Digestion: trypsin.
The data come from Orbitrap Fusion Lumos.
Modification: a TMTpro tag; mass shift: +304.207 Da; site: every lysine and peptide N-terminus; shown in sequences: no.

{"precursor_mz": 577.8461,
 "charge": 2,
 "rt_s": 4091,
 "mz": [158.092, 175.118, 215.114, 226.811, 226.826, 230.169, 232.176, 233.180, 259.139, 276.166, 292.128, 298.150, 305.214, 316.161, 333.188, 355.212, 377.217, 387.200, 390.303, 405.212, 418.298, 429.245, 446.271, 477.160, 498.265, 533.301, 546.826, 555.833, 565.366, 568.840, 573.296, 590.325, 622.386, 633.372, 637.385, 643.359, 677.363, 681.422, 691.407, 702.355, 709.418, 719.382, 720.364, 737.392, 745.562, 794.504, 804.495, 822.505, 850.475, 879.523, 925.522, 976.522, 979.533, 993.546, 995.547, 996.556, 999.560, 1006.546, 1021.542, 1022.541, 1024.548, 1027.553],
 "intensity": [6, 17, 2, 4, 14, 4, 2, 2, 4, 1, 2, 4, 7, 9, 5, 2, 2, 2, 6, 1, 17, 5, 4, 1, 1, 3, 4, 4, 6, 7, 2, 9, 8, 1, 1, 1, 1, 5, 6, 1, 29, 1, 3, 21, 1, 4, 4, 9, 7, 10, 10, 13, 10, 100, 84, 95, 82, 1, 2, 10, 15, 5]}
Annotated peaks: 175.118 -> y1 +R, 276.166 -> y2 +T, 333.188 -> y3 +G, 446.271 -> y4 +I, 533.301 -> y5 +S, 590.325 -> y6 +G, 737.392 -> y7 +F, 418.298 -> b1 +L, 565.366 -> b2 +F, 622.386 -> b3 +G, 709.418 -> b4 +S, 822.505 -> b5 +I, 879.523 -> b6 +G, 158.092 -> y1-NH3, 259.139 -> y2-NH3, 316.161 -> y3-NH3, 429.245 -> y4-NH3, 573.296 -> y6-NH3, 719.382 -> y7-H2O, 720.364 -> y7-NH3, 691.407 -> b4-H2O, 804.495 -> b5-H2O, 390.303 -> a1, 681.422 -> a4, 794.504 -> a5, 568.840 -> p-H2O^2+, 292.128 -> int. FGS, 405.212 -> int. FGSI, 305.214 -> intact tag
Suggested sequence: LFGSIGTR (0.99)
Mods: only the fixed ones
Theoretical neutral mass: 1153.6780 Da
Error: -0.3 ppm
Share of listed intensity explained: 30%
Observed mass: 1153.678 Da
Stretches of unproven order: none